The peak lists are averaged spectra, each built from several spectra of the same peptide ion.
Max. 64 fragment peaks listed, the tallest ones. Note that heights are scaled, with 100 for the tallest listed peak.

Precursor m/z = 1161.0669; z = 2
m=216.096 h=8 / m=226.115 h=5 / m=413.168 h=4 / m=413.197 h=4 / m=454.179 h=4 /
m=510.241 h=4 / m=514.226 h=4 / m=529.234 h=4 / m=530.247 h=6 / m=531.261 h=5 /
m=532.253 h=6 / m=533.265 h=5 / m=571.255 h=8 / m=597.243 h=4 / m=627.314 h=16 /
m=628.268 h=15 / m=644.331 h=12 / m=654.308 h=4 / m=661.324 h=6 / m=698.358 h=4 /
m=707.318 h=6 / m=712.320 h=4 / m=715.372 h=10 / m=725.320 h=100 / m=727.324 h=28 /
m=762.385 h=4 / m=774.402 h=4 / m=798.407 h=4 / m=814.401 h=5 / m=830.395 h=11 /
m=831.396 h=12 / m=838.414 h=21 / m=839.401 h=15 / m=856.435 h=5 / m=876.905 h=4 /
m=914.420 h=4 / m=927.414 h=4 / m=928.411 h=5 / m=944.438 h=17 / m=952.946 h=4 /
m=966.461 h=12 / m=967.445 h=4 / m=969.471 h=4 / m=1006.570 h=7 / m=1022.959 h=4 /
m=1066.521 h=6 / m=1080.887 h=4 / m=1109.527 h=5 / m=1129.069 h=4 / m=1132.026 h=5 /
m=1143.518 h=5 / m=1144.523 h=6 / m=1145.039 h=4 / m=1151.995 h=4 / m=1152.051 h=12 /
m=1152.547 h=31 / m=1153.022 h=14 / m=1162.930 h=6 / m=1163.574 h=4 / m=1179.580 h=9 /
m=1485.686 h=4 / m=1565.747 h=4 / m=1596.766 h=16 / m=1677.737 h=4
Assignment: ATLMNIADNPTNVQLPGM[Oxidation]YNK, probability 0.99
Mods: oxidation on M18
Formula: C99H161N27O33S2
Calculated monoisotopic mass: 2320.1192 Da
Intensity explained: 64%
Cleavages seen: 12 of 20
Protein: Ribulose bisphosphate carboxylase/oxygenase activase, chloroplastic (RCA1, Q9ZT00)
Peak annotations: 725.320 [y6], 1152.547 [parent-NH3^2], 838.414 [y7], 944.438 [b9], 1596.766 [b15], 627.314 [b6-NH3], 628.268 [y5], 839.401 [y15^2], 1152.051 [parent-H2O^2], 966.461 [y8], 644.331 [b6], 831.396 [b8 isotope], 830.395 [b8], 715.372 [b7], 1179.580 [y10], 216.096 [int TN], 571.255 [y4], 661.324 [y6-CH4SO], 1066.521 [y19-NH3^2], 531.261 [b5], 514.226 [b5-NH3], 1677.737 [y15], 698.358 [b7-NH3], 927.414 [b9-NH3], 774.402 [y7-CH4SO], 952.946 [y17^2]

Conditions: Organism: Zea mays. Frag. method: CID.